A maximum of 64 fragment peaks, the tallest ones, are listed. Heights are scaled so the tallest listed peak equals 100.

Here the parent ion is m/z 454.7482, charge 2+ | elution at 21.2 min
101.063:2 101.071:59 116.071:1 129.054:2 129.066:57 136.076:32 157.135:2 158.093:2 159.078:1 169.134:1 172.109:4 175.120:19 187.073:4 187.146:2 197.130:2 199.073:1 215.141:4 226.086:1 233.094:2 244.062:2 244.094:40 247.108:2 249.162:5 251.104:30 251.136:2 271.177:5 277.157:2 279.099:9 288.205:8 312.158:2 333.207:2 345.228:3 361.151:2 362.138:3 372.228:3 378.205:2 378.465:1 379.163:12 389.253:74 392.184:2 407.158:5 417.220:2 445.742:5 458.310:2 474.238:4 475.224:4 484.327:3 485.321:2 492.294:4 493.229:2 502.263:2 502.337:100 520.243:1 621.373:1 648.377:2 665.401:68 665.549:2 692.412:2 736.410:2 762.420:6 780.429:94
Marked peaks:
| m/z | ion |
|---|---|
| 101.071 | a2 |
| 129.066 | b2 |
| 136.076 | imm Y |
| 158.093 | y1-17 |
| 159.078 | AD-28 internal |
| 175.120 | y1 |
| 187.073 | AD internal |
| 187.146 | IT-28 internal |
| 197.130 | IT-18 internal |
| 215.141 | IT internal |
| 226.086 | b3-18 |
| 244.094 | b3 |
| 249.162 | YI-28 internal |
| 251.104 | DY-28 internal |
| 271.177 | y2-17 |
| 277.157 | YI internal |
| 279.099 | DY internal |
| 288.205 | y2 |
| 333.207 | y5(2+) |
| 372.228 | y3-17 |
| 378.205 | YIT internal |
| 379.163 | a4 |
| 389.253 | y3 |
| 392.184 | DYI internal |
| 407.158 | b4 |
| 445.742 | precursor-18(2+) |
| 484.327 | y4-18 |
| 493.229 | DYIT internal |
| 502.337 | y4 |
| 520.243 | b5 |
| 648.377 | y5-17 |
| 665.401 | y5 |
| 762.420 | y6-18 |
| 780.429 | y6 |
Possible sequences: {"GADYITIR": 0.99}
Mods: none
Formula: C40H65N11O13
Calculated mass: 907.4763 Da
Share of listed intensity explained: 92%
Bond coverage: 6 of 7
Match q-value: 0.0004
Neutral mass: 907.482 Da
Stretches of unproven order: G1-A2

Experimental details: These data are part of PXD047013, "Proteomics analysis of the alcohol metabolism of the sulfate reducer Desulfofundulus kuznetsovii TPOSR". This sample is of Desulfofundulus sp. TPOSR origin. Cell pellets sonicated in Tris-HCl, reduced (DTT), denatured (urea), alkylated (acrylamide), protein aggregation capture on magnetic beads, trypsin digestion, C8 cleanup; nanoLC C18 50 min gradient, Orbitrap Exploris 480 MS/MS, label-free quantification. The peptides come from proteins digested with trypsin. Fragment spectra were generated by HCD and measured on Orbitrap Exploris 480.